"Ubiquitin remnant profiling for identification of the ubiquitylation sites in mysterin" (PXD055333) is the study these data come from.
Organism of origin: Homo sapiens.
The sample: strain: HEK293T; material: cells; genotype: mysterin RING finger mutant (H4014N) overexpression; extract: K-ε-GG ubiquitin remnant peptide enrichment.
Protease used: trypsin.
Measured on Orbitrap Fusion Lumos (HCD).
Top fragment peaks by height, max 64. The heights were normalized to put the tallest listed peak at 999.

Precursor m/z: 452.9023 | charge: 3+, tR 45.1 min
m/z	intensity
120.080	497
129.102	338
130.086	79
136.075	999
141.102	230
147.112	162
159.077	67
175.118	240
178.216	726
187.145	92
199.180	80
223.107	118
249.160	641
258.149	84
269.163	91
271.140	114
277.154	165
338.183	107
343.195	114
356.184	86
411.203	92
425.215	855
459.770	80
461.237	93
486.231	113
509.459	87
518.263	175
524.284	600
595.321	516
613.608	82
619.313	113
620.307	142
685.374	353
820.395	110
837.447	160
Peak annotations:
175.118 y1
338.183 y2
425.215 y3
524.284 y4
595.321 y5
837.447 y6
277.154 b2
249.160 a2
486.231 int. NEK[GG]
136.075 imm Y
Likeliest peptide: YLNEK[GG]AVSYR (99%)
Modified residues: a diglycine remnant of ubiquitin on K5
Chemical formula: C60H93N17O19
Mass error: +1.3 ppm
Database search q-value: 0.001
Neutral mass: 1355.685 Da
Order not fixed by the main ion series: Y1-L2, N3-E4